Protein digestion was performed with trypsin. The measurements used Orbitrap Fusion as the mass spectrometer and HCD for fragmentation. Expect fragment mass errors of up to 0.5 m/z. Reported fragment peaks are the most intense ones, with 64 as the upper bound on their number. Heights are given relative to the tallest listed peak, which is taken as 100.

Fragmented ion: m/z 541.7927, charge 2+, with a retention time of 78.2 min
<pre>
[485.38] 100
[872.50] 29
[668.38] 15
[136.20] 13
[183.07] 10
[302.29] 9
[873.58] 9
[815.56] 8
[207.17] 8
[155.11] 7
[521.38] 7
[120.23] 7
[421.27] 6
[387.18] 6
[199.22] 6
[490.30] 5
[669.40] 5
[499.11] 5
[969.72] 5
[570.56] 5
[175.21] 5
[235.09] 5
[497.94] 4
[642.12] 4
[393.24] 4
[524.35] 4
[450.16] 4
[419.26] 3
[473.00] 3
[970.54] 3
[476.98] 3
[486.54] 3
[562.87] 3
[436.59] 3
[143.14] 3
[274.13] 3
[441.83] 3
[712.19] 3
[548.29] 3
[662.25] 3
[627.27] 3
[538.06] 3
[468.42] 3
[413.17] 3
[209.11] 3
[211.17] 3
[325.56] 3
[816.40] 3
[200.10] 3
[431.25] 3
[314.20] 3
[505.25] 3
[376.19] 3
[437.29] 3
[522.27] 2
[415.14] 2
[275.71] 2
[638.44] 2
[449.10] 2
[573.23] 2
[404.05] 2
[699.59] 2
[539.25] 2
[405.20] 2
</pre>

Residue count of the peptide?
Length: 9 residues.

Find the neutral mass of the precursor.
With 1.00728 as the proton mass, (m/z − 1.00728) × 2 = 1081.571 Da.

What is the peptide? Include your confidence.
LPGFFQAFR
Conf.: almost certain

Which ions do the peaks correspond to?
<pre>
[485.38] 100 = y8^2+
[872.50] 29 = y7
[668.38] 15 = y5
[136.20] 13 = unknown
[183.07] 10 = a2
[302.29] 9 = unknown
[873.58] 9 = y7 iso1
[815.56] 8 = y6
[207.17] 8 = unknown
[155.11] 7 = unknown
[521.38] 7 = y4
[120.23] 7 = immonium F
[421.27] 6 = unknown
[387.18] 6 = unknown
[199.22] 6 = unknown
[490.30] 5 = unknown
[669.40] 5 = y5 iso1
[499.11] 5 = unknown
[969.72] 5 = unknown
[570.56] 5 = unknown
[175.21] 5 = y1
[235.09] 5 = unknown
[497.94] 4 = unknown
[642.12] 4 = unknown
[393.24] 4 = y3
[524.35] 4 = unknown
[450.16] 4 = unknown
[419.26] 3 = unknown
[473.00] 3 = unknown
[970.54] 3 = unknown
[476.98] 3 = unknown
[486.54] 3 = unknown
[562.87] 3 = unknown
[436.59] 3 = unknown
[143.14] 3 = unknown
[274.13] 3 = unknown
[441.83] 3 = unknown
[712.19] 3 = unknown
[548.29] 3 = unknown
[662.25] 3 = unknown
[627.27] 3 = unknown
[538.06] 3 = unknown
[468.42] 3 = unknown
[413.17] 3 = unknown
[209.11] 3 = unknown
[211.17] 3 = b2
[325.56] 3 = unknown
[816.40] 3 = y6 iso1
[200.10] 3 = unknown
[431.25] 3 = unknown
[314.20] 3 = unknown
[505.25] 3 = unknown
[376.19] 3 = unknown
[437.29] 3 = unknown
[522.27] 2 = y4 iso1
[415.14] 2 = unknown
[275.71] 2 = unknown
[638.44] 2 = unknown
[449.10] 2 = unknown
[573.23] 2 = unknown
[404.05] 2 = unknown
[699.59] 2 = unknown
[539.25] 2 = unknown
[405.20] 2 = unknown
</pre>